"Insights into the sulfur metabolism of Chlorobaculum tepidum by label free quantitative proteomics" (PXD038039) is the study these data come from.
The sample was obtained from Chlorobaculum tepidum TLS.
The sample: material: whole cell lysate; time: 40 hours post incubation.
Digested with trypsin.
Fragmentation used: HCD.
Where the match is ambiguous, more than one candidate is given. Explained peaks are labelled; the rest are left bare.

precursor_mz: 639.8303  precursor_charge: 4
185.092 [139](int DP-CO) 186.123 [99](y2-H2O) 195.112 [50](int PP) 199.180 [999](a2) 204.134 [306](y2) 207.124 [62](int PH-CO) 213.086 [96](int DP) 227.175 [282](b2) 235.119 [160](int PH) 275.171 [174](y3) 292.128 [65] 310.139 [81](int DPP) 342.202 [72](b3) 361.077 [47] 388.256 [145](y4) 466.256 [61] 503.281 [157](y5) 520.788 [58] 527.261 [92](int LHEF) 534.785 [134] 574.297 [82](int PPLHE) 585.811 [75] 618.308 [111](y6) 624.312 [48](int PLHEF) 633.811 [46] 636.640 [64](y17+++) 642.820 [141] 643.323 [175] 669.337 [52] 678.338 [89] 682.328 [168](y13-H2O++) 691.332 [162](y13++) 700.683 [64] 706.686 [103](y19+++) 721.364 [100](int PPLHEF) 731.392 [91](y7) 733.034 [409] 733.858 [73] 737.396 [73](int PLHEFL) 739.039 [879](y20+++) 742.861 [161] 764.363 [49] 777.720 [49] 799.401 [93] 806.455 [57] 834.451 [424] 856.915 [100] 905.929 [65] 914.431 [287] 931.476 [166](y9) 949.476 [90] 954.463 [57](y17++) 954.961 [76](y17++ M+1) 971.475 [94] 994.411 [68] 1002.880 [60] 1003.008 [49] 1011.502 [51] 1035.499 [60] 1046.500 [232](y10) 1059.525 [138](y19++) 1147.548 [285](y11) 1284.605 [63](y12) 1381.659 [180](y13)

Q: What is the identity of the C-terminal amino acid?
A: K, that is, lysine.

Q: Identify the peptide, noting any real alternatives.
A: LLDPPLHEFLPHTDAEIDDLAGK [99%]